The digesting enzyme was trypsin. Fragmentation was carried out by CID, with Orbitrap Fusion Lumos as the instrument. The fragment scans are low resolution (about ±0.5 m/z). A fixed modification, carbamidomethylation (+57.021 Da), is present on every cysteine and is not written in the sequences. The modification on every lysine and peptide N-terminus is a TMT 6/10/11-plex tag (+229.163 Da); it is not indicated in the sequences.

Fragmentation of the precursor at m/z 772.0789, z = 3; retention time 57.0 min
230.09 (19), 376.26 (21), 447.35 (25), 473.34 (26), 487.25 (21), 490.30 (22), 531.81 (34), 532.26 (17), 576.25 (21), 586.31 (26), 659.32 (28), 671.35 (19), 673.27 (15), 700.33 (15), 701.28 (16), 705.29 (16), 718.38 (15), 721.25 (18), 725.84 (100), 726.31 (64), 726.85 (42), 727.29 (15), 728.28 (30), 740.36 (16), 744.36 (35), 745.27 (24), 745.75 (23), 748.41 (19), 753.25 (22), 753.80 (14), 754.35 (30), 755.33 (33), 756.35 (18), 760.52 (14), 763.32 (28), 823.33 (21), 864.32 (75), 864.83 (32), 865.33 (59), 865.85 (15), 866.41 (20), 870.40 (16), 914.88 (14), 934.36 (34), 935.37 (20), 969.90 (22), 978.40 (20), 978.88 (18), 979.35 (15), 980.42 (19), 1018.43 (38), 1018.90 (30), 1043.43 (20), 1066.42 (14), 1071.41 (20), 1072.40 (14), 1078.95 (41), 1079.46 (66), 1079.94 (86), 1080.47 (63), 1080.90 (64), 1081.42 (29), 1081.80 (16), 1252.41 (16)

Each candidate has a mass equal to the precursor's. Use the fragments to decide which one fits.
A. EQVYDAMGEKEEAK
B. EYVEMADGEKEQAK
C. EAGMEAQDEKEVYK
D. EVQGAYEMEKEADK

Answer: A
For the b and y ions, the match counts are 18 for A, 7 for B, 5 for C and 5 for D.

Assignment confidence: 0.99
Matched peaks: 725.84: y9++ | 864.32: b5 | 934.36: b12++ | 531.81: y5++ | 864.83: y11++ | 586.31: b3 | 447.35: y2 | 376.26: y1 | 576.25: y3 | 487.25: b2 | 978.40: y13++ | 705.29: y4 | 1252.41: b9 | 870.40: b11++ | 1066.42: b7 | 914.88: y12++